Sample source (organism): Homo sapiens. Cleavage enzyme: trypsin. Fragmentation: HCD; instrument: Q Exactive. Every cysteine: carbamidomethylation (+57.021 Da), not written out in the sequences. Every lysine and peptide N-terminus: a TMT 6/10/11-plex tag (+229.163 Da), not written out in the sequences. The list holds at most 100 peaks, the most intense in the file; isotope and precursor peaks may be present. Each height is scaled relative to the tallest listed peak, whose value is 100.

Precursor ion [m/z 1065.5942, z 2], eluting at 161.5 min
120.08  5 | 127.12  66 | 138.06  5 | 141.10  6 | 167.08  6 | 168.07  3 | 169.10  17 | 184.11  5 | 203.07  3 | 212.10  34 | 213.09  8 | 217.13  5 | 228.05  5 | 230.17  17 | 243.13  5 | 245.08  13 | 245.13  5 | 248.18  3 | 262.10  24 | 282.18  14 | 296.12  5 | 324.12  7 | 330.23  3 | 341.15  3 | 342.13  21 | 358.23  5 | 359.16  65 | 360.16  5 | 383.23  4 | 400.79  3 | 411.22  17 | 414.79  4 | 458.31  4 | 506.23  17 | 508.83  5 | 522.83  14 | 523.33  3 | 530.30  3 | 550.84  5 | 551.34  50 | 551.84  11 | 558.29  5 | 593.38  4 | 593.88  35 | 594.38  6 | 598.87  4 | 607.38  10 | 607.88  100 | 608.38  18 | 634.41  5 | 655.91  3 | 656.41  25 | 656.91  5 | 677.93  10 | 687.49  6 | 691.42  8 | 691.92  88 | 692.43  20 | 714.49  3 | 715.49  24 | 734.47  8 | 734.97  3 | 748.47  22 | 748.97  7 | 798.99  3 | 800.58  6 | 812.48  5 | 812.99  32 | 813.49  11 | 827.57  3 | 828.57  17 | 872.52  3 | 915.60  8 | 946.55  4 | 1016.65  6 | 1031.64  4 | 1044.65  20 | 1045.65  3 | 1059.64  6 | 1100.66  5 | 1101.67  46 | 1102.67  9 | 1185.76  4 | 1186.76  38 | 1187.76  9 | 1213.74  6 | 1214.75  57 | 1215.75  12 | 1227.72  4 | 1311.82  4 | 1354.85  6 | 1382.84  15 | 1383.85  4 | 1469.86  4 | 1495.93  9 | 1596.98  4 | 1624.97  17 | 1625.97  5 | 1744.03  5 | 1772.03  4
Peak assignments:
- 607.88: b7++
- 691.92: b9++
- 127.12: reporter ion
- 359.16: y3
- 1214.75: b7
- 1101.67: b6
- 1186.76: a7
- 212.10: internal-PN
- 812.99: b11++
- 656.41: b8++
- 715.49: b2
- 262.10: y2
- 748.47: b10++
- 342.13: y3-NH3
- 1044.65: b5
- 692.43: b9++ isotope
- 608.38: b7++ isotope
- 169.10: internal-PA
- 828.57: b3
- 506.23: y4
- 411.22: internal-PALE
- 230.17: intact tag
- 1624.97: b11
- 1382.84: b9
- 282.18: internal-LPA
- 245.08: y2-NH3
- 1215.75: b7 isotope
- 813.49: b11++ isotope
- 1495.93: b10
- 1102.67: b6 isotope
- 1187.76: a7 isotope
- 915.60: b4
- 748.97: b10++ isotope
- 687.49: a2
- 1016.65: a5
- 1354.85: a9
- 800.58: a3
- 141.10: internal-PA-CO
- 120.08: immonium F
- 360.16: y3 isotope
- 358.23: b1
- 656.91: b8++ isotope
- 1625.97: b11 isotope
- 243.13: internal-LE
- 245.13: internal-FP
- 217.13: internal-FP-CO
- 184.11: internal-PN-CO
- 1744.03: a12
- 558.29: internal-PALEF
- 1383.85: b9 isotope
- 1772.03: b12
- 1596.98: a11
- 598.87: b7-H2O++
- 341.15: y3-H2O
- 1045.65: b5 isotope
- 330.23: a1
Rank 1: QKISEGLPALEFPNE 99%
PTMs: only the fixed ones; Elemental formula: C91[13C]8H158N20[15N]2O29; Calculated mass: 2129.1774 Da; Precursor mass error: -1.7 ppm; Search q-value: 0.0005; Protein match: Complement component C9 (C9, P02748); Species: Homo sapiens; Order not shown by the fragments: N14-E15